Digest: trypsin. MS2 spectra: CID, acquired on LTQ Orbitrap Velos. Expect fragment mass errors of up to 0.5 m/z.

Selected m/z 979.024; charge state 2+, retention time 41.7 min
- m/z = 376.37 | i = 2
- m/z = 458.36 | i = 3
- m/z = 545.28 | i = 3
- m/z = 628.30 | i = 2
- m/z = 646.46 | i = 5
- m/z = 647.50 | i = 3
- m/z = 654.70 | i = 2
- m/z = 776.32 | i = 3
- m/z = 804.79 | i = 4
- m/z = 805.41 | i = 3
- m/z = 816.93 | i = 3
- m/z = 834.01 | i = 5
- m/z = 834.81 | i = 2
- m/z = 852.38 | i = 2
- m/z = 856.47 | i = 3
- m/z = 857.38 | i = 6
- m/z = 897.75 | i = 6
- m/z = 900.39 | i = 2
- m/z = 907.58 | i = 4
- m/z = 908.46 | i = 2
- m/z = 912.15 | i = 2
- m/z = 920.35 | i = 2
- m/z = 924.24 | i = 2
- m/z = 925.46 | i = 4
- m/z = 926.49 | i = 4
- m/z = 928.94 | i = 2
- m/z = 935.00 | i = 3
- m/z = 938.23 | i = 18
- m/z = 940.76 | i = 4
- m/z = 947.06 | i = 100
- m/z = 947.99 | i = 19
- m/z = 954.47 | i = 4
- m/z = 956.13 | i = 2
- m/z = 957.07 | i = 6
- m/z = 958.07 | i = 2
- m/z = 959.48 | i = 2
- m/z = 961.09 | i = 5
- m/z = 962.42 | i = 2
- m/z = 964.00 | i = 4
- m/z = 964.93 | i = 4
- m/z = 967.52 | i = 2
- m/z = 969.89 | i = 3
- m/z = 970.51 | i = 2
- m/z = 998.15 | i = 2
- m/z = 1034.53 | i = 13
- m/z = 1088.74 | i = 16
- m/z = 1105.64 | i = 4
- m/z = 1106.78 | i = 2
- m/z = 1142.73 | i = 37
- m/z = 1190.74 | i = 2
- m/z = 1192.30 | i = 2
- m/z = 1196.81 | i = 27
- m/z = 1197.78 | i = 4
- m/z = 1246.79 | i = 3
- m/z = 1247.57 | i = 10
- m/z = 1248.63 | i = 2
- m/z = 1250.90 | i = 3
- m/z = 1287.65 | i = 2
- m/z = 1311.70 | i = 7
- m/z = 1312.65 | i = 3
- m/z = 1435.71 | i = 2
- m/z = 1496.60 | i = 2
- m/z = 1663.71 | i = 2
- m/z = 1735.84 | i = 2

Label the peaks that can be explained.
376.37 → y1
458.36 → b2
545.28 → b3
646.46 → b4
647.50 → b4 M+1
852.38 → y5
925.46 → b7-NH3
1088.74 → b8-NH3
1105.64 → b8
1106.78 → b8 M+1
1196.81 → y8-H2O
1311.70 → y9
1312.65 → y9 M+1

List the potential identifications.
(+229.16)-DLSTPAQYSLM(+15.99)EK(+229.16) 98%